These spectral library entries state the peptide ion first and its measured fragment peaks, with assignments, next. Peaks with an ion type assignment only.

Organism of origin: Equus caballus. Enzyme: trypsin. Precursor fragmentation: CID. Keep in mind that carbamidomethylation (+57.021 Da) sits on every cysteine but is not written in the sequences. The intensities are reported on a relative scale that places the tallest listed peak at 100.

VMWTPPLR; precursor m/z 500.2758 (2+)
70.065 (8) [imm. P]
72.081 (29) [imm. V]
86.095 (25) [imm. L/I]
159.091 (36) [imm. W]
175.120 (13) [y1]
203.122 (83) [a2]
204.123 (12) [a2 isotope]
231.116 (33) [b2]
241.655 (11) [y4++]
288.135 (21) [WT internal]
376.710 (5) [y6-NH3++]
385.221 (25) [y6++]
417.193 (6) [b3]
441.732 (28) [y7-H2O++]
450.739 (10) [y7++]
482.307 (100) [y4]
518.248 (22) [b4]
583.353 (41) [y5]
769.434 (63) [y6]
900.484 (4) [y7]
P(correct): 98%